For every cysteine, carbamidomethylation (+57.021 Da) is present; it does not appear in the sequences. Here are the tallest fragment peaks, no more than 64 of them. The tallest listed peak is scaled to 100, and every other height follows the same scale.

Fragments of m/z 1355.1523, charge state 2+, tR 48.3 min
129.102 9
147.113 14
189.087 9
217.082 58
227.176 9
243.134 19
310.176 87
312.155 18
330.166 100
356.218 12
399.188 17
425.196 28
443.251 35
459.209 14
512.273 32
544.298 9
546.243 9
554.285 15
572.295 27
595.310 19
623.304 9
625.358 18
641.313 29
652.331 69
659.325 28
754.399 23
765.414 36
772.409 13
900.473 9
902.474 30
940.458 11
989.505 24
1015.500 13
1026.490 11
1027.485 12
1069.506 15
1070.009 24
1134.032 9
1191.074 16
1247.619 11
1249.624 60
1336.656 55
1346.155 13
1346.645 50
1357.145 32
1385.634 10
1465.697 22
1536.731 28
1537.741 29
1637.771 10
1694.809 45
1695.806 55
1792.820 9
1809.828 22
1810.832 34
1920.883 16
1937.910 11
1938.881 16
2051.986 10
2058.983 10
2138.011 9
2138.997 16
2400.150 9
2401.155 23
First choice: SEILESLQDGTAESPYSHLGGIDYK
Assignment confidence: high
Calculated monoisotopic mass: 2708.2817 Da; Precursor error: +3.1 ppm; Matched intensity: 80%; Source protein: Ras-related protein Rab-40A-like (RAB40AL, P0C0E4); Residues: 28-52; Species: Homo sapiens; Precursor neutral mass: 2708.290 Da
Fragment ions: 129.10 y1-H2O+ | 147.11 y1+ | 189.09 a2+ | 217.08 b2+ | 227.18 internal IL | 243.13 internal EI | 310.18 y2+ | 312.16 b3-H2O+ | 330.17 b3+ | 356.22 internal EIL | 443.25 b4+ | 544.30 a5+ | 554.29 b5-H2O+ | 572.30 b5+ | 595.31 y5+ | 641.31 b6-H2O+ | 652.33 y6+ | 659.33 b6+ | 754.40 b7-H2O+ | 765.41 y7+ | 772.41 b7+ | 900.47 b8+ | 902.47 y8+ | 989.51 y9+ | 1015.50 b9+ | 1069.51 y20++ | 1070.01 y20++ M+1 | 1134.03 y21++ | 1249.62 y11+ | 1336.66 y12+ | 1346.16 precursor-H2O++ | 1346.65 precursor-NH3++ | 1465.70 y13+ | 1536.73 y14+ | 1537.74 y14+ M+1 | 1637.77 y15+ | 1694.81 y16+ | 1695.81 y16+ M+1 | 1792.82 y17-NH3+ | 1809.83 y17+ | 1810.83 y17+ M+1 | 1920.88 y18-NH3+ | 2138.01 y20+ | 2139.00 y20+ M+1

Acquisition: The sample was sourced from Homo sapiens. Protein digestion was performed with trypsin. How were the ions fragmented? By HCD.